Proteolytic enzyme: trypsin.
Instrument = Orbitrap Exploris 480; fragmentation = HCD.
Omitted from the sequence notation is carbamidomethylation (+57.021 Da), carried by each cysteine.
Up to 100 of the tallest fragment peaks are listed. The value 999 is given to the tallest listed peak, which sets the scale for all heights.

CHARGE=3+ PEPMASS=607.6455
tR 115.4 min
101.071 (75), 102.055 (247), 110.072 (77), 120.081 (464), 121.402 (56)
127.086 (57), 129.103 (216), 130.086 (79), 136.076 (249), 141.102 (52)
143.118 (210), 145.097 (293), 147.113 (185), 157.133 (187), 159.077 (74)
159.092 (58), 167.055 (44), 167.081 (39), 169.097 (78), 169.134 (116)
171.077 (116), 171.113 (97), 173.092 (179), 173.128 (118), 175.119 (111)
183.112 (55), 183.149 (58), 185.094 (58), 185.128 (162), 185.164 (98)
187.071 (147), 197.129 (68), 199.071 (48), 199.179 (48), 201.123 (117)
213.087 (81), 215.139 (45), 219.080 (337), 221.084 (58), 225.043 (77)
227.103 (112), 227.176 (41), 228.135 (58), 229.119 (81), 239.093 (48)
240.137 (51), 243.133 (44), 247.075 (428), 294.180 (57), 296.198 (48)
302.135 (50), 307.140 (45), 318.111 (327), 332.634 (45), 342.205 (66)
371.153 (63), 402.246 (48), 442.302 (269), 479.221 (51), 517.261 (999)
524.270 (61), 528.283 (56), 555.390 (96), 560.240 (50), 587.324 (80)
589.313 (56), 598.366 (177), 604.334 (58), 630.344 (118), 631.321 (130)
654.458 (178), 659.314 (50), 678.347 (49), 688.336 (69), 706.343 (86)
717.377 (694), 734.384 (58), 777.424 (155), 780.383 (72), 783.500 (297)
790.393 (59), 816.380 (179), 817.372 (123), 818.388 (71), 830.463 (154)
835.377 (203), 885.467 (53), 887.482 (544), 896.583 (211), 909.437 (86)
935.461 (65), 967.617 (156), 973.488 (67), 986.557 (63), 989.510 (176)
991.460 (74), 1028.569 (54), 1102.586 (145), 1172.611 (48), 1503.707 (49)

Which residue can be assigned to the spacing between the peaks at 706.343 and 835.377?
With a residue mass of 129.043, glutamate (E) matches the gap of 129.034.

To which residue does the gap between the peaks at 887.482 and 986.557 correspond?
The match is valine (V): gap 99.075, residue mass 99.068.

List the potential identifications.
TAESFLGEVGLSIPSGEK - near certain, 99%

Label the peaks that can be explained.
* 147.113 = y1
* 517.261 = y5
* 630.344 = y6
* 717.377 = y7
* 830.463 = y8
* 887.482 = y9
* 986.557 = y10
* 1172.611 = y12
* 173.092 = b2
* 302.135 = b3
* 706.343 = b7
* 835.377 = b8
* 991.460 = b10
* 129.103 = y1-H2O
* 130.086 = y1-NH3
* 371.153 = b4-H2O
* 688.336 = b7-H2O
* 817.372 = b8-H2O
* 145.097 = a2
* 678.347 = a7
* 102.055 = immonium E
* 120.081 = immonium F

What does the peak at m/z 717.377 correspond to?
At m/z 717.377: y7, corresponding to the last 7 residues (SIPSGEK), charge 1+.

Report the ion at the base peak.
The signal at m/z 517.261 is annotated y5: the last 5 residues (PSGEK), charge 1+.

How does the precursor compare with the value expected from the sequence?
Error in ppm: -3.1 (calculated m/z 607.6474).

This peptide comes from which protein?
Peptidase (RL0157, Q1MN06, Rhizobium johnstonii), residues 299 to 316; it is shared, with other genes numbering 15.